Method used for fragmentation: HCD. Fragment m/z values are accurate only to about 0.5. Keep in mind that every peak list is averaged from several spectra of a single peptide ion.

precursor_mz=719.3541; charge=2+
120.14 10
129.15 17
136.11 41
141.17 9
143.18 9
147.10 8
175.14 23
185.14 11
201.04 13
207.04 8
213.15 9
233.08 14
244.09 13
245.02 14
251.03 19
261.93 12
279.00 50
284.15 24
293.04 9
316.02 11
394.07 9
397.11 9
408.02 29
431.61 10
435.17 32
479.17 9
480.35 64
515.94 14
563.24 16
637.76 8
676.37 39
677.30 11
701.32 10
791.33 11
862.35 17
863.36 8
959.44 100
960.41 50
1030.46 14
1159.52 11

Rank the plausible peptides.
YDEAPADLKPYR (0.99)

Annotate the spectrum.
175.14  y1
251.03  a2
279.00  b2
408.02  b3
431.61  y7++
435.17  y3
479.17  b4
480.35  y8++
515.94  y9++
563.24  y4
637.76  y11++
676.37  y5
677.30  y5 isotope
791.33  y6
862.35  y7
863.36  y7 isotope
959.44  y8
960.41  y8 isotope
1030.46  y9
1159.52  y10

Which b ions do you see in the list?
b2, b3 and b4.

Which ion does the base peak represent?
The ion y8 accounts for m/z 959.44: the last 8 residues (PADLKPYR), charge 1+.

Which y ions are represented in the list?
y1, y3, y4, y5, y6, y7, y8, y9, y10 and y11.